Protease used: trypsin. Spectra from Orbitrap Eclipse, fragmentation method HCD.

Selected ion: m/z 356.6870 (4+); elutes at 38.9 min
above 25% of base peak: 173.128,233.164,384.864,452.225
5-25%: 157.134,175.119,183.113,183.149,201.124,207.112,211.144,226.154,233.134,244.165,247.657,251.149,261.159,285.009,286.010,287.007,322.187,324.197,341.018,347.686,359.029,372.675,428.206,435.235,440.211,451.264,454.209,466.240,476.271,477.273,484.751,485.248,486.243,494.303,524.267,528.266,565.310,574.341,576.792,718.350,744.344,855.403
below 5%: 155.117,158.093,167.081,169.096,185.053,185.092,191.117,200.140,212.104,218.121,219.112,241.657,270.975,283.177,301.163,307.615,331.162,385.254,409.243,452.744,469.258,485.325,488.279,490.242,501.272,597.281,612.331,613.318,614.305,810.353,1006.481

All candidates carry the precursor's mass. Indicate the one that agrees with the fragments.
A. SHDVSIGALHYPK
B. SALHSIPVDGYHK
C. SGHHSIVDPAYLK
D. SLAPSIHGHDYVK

Candidate D: SLAPSIHGHDYVK. Count the b and y ions that match: 1 for A, 3 for B, 2 for C and 10 for D.

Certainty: 99%
Fragment matches:
  173.128 a2
  384.864 y10(3+)
  428.206 y7(2+)
  244.165 a3
  528.266 y9(2+)
  576.792 y10(2+)
  201.124 b2
  718.350 y6
  855.403 y7
  484.751 y8(2+)
  183.113 b2-H2O
  524.267 y4
  435.235 PSIH internal
  409.243 y3